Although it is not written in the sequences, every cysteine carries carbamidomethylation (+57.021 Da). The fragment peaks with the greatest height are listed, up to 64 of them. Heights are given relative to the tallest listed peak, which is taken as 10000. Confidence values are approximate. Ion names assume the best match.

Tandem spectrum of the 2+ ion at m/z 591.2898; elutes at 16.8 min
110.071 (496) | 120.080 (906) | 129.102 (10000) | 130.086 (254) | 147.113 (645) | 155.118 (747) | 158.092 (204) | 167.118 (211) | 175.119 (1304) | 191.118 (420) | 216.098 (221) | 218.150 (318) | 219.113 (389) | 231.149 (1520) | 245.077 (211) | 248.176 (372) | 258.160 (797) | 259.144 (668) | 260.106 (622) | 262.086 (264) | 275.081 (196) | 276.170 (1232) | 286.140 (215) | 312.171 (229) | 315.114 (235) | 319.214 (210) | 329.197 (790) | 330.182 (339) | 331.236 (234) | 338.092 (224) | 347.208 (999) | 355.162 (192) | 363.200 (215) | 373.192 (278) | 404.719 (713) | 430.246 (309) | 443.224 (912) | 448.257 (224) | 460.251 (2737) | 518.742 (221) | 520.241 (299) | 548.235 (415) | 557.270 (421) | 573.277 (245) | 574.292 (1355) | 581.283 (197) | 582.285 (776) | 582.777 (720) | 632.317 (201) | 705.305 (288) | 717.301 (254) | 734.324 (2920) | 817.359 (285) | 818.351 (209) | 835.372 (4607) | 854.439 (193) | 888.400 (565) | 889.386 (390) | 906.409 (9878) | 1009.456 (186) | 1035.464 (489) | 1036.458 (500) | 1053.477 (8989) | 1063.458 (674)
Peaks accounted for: 120.080 [Imm-F], 158.092 [y1-NH3], 175.119 [y1], 191.118 [int FA-CO], 219.113 [int FA], 248.176 [a2], 258.160 [b2-H2O], 259.144 [b2-NH3], 262.086 [int TC], 275.081 [int CN], 276.170 [b2], 286.140 [int PST], 319.214 [a3], 329.197 [b3-H2O], 330.182 [b3-NH3], 347.208 [b3], 363.200 [y3], 430.246 [b4-H2O], 443.224 [y4-NH3], 448.257 [b4], 460.251 [y4], 557.270 [y5-NH3], 574.292 [y5], 582.285 [prec-H2O++], 582.777 [prec-NH3++], 705.305 [b6-NH3], 717.301 [y6-NH3], 734.324 [y6], 817.359 [y7-H2O], 818.351 [y7-NH3], 835.372 [y7], 888.400 [b8-H2O], 889.386 [b8-NH3], 906.409 [b8], 1035.464 [y9-H2O], 1036.458 [y9-NH3], 1053.477 [y9]
Top candidate: KFATCNPSTR (prob. 0.99)
Modified residues: only the fixed ones
Chemical formula: C49H80N16O16S
Theoretical neutral mass: 1180.5659 Da
Error: -0.7 ppm
Intensity explained: 70%
Taxon: Homo sapiens
Precursor neutral mass: 1180.565 Da
Order not shown by the fragments: none

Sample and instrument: Organism(s): Homo sapiens. Recorded for this sample: clinical group: histologically normal; time: adult; material: prostate; extract: basic reversed-phase peptide fractionation; method: basic reversed-phase fractionation, LTQ Orbitrap Elite; fraction: 21. Protease for the digest: trypsin. The technique used to fragment the peptides was HCD.